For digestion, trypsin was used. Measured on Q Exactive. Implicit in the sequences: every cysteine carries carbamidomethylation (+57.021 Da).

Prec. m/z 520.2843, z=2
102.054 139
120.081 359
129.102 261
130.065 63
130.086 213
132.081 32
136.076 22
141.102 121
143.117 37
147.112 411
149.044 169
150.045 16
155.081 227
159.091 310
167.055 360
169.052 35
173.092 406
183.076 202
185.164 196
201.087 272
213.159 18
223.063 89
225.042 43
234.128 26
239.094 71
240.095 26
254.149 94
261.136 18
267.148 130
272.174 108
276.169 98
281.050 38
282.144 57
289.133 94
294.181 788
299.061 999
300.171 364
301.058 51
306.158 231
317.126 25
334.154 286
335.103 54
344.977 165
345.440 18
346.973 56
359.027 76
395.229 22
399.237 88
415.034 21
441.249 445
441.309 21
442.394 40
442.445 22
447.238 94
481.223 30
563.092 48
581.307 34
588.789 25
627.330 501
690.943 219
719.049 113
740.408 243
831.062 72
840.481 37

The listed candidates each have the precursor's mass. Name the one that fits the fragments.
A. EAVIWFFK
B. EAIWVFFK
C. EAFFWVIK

The peptide is EAVIWFFK (A).

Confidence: confident, 99%
Peak assignments: 102.054 (a1), 120.081 (immonium F), 129.102 (y1-H2O), 130.086 (y1-NH3), 147.112 (y1), 159.091 (immonium W), 173.092 (a2), 183.076 (b2-H2O), 185.164 (internal VI-CO), 201.087 (b2), 213.159 (internal VI), 272.174 (internal IW-CO), 276.169 (y2-H2O), 282.144 (b3-H2O), 294.181 (y2), 300.171 (internal IW), 306.158 (internal WF-CO), 334.154 (internal WF), 395.229 (b4-H2O), 399.237 (internal VIW), 441.249 (y3), 447.238 (internal IWF), 481.223 (internal WFF), 581.307 (b5-H2O), 627.330 (y4), 740.408 (y5)